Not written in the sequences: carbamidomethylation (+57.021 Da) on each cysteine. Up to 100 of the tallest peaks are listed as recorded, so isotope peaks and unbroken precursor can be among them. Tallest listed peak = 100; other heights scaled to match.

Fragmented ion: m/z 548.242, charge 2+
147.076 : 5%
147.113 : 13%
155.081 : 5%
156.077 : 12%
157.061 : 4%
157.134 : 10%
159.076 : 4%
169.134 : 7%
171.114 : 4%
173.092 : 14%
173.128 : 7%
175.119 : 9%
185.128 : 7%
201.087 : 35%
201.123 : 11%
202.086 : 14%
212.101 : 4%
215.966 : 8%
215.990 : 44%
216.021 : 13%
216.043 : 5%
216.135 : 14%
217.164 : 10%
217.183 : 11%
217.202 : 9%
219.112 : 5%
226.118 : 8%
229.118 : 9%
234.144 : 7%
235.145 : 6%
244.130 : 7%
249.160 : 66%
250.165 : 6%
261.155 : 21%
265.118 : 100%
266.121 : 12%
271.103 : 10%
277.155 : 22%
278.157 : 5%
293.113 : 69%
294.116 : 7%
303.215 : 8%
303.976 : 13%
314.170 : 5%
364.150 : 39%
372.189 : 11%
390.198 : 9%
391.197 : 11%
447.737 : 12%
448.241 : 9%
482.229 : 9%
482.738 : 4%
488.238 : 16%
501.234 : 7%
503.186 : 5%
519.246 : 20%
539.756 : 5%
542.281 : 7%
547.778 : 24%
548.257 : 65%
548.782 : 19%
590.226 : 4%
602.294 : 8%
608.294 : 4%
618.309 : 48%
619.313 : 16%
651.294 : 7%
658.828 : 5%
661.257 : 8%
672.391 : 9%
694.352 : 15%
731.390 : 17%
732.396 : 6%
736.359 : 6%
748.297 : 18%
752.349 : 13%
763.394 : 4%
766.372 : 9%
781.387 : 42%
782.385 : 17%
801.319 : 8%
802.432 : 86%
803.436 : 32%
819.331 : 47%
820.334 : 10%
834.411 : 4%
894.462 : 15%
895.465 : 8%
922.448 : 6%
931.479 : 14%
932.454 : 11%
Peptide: YLASASTMDH
Reliability: very high
PTMs: none
Formula: C46H70N12O17S
Backbone bonds with an ion: 8 of 9
Source protein: Myelin basic protein (MBP, P02687)
Fragment matches: y1 at 156.077 | a2 at 249.160 | a2 M+1 at 250.165 | y2 at 271.103 | b2 at 277.155 | b2 M+1 at 278.157 | y4 at 503.186 | y5 at 590.226 | y6 at 661.257 | b7 at 694.352 | y7 at 748.297 | y8-H2O at 801.319 | y8 at 819.331 | y8 M+1 at 820.334

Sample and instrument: Material from Bos taurus was analysed. The study asks how a high versus moderate plane of nutrition from 2 to 12 weeks of age affects the proteome of the hypothalamic arcuate nucleus in dairy bull calves, in the context of earlier reproductive development. Arcuate nucleus tissue was collected at 12 weeks of age from calves in both diet groups and analysed by label-free proteomics, alongside miRNA and mRNA sequencing. The enzyme used for digestion was trypsin. Setup: Q Exactive HF, HCD.